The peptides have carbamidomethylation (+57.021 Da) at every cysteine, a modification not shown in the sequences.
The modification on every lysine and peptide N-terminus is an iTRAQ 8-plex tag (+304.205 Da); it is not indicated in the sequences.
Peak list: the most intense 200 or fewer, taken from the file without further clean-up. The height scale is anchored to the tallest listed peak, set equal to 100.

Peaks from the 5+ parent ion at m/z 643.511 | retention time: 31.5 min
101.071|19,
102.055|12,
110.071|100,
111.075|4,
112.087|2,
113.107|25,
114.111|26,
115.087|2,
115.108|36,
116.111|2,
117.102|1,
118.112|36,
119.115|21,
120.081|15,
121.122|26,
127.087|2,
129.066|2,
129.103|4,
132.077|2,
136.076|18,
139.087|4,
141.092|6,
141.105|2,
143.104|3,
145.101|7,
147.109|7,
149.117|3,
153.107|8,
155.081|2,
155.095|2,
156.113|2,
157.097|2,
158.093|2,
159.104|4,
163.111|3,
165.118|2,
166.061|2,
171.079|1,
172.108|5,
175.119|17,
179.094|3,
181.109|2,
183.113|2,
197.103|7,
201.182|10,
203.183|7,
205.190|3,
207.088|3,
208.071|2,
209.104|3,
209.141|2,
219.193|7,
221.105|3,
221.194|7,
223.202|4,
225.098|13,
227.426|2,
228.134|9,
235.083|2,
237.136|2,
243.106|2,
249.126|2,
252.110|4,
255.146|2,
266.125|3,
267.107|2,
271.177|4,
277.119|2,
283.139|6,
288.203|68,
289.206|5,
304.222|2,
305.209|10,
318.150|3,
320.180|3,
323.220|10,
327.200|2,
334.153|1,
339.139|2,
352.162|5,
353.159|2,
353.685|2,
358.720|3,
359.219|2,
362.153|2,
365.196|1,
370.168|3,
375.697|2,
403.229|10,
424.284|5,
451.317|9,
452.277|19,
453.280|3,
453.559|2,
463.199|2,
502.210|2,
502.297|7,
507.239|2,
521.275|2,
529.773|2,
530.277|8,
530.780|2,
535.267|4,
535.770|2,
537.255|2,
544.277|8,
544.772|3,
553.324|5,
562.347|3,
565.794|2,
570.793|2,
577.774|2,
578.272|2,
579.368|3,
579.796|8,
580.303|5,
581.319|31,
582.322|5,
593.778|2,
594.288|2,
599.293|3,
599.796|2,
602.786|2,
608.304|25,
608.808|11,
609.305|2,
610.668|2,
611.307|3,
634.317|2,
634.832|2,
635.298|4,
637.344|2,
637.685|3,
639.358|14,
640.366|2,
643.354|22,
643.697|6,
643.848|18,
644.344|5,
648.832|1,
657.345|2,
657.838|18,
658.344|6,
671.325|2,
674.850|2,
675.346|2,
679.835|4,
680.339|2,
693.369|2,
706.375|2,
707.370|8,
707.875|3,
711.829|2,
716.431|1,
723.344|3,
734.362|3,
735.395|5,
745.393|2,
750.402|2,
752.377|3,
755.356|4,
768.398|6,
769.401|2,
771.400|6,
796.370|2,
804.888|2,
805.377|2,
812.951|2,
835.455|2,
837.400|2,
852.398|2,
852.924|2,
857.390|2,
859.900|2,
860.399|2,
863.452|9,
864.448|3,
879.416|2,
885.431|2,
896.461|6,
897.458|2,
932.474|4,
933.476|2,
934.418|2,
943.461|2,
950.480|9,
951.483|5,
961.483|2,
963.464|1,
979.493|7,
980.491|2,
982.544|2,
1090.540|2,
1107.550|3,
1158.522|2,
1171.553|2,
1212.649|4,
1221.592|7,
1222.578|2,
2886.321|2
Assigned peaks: y1 at 175.119, y2 at 288.203, y3 at 403.229, y4 at 502.297, y5 at 639.358, y5++ at 320.180, y6 at 768.398, y7 at 896.461, y9 at 1171.553, y11++ at 711.829, y12++ at 755.356, b1 at 452.277, b2 at 581.319, b4 at 735.395, b5 at 863.452, b6 at 950.480, b7++ at 544.277, b8++ at 579.796, b9++ at 608.304, b10++ at 657.838, b11++ at 707.370, b12++ at 771.400, b13++ at 852.924, y1-NH3 at 158.093, y2-NH3 at 271.177, y6-H2O++ at 375.697, y7-NH3 at 879.416, y8-CH4SO at 979.493, y9-CH4SO at 1107.550, y9-NH3++ at 577.774, y10-CH4SO at 1221.592, y12-CH4SO++ at 723.344, b6-H2O at 932.474, b7-H2O++ at 535.267, b8-H2O++ at 570.793, b9-H2O++ at 599.293, b10-H2O++ at 648.832, a1 at 424.284, a2 at 553.324, a5 at 835.455, int(PG-CO) at 127.087, int(AG) at 129.066, int(GV-CO) at 129.103, int(PG) at 155.081, int(GV) at 157.097, int(HA-CO) at 181.109, int(SH-CO) at 197.103, int(SH-H2O) at 207.088, int(HA) at 209.104, int(HV-CO) at 209.141, int(SH) at 225.098, int(VQ) at 228.134, int(HV) at 237.136, int(NQ) at 243.106, int(HN) at 252.110, int(HAG) at 266.125, int(EH) at 267.107, int(PGQ) at 283.139, int(VVQ) at 327.200, int(SHN) at 339.139, int(HVD) at 352.162, int(QSH) at 353.159, Imm-Q at 101.071, Imm-E at 102.055, Imm-H at 110.071, Imm-R-NH3 at 112.087, Imm-Y at 136.076, cleaved tag at 305.209, tag reporter at 113.107, tag reporter at 114.111, tag reporter at 115.108, tag reporter at 116.111, tag reporter at 117.102, tag reporter at 118.112, tag reporter at 119.115, tag reporter at 121.122, Imm-H iso1 at 111.075, y2 iso1 at 289.206, b1 iso1 at 453.280, b7-H2O++ iso1 at 535.770, y9-NH3++ iso1 at 578.272, b8++ iso1 at 580.303, b2 iso1 at 582.322, b9-H2O++ iso1 at 599.796, b9++ iso1 at 608.808, b9++ iso2 at 609.305, y5 iso1 at 640.366, b10++ iso1 at 658.344, b11++ iso1 at 707.875, y6 iso1 at 769.401, b5 iso1 at 864.448, y7 iso1 at 897.458, b6-H2O iso1 at 933.476, b6 iso1 at 951.483, y8-CH4SO iso1 at 980.491
Best candidate: FEPGQSHAGVVQYSHNQM[+15.9949]QEHVDLR
Conf.: 99%
Other possibilities: none
Chemical formula: C131[13C]7H209N42[15N]O44S
Theoretical neutral mass: 3212.5364 Da
Bond coverage: 21 of 24
Precursor neutral mass: 3212.519 Da
Residues whose order the peaks leave open: P3-G4, H15-N16, Q17-M18

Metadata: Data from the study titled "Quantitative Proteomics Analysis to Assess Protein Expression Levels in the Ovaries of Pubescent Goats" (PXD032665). The analysed material came from Capra hircus. Recorded for this sample: strain: Anhui white goat; material: ovary; itraq mix: prepubertal and pubertal ovaries. Protease: trypsin. The experiment used Q Exactive HF as its mass spectrometer.